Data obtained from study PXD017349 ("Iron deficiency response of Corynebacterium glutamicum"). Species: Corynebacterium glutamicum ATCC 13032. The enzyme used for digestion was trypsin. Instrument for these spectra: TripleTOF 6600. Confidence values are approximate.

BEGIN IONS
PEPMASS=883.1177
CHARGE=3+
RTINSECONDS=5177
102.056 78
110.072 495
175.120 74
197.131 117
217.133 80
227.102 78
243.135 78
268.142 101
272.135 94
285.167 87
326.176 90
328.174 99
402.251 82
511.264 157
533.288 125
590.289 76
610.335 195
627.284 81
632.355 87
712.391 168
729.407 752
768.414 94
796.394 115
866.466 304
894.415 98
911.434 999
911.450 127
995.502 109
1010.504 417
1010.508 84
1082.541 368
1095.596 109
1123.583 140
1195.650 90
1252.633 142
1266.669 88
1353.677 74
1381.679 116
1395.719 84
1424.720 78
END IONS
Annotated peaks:
175.120: y1
402.251: y3
533.288: y4
632.355: y5
729.407: y6
866.466: y7
995.502: y8
1082.541: y9
1266.669: y11
1395.719: y12
285.167: b2
511.264: b4
610.335: b5
911.434: b7
1010.504: b8
1123.583: b9
1252.633: b10
1381.679: b11
272.135: y2-NH3
712.391: y6-NH3
268.142: b2-NH3
894.415: b7-NH3
1095.596: a9
1353.677: a11
227.102: internal PE
243.135: internal LE
102.056: immonium E
110.072: immonium H
Sequences that fit:
1. QRPEVWDVLEEAISEHPVMLNR (99%)
Monoisotopic mass: 2646.3224 Da; Share of listed intensity explained: 83%; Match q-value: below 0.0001; From protein: DNA-directed RNA polymerase subunit beta' (rpoC, Q8NT25); Organism: Corynebacterium glutamicum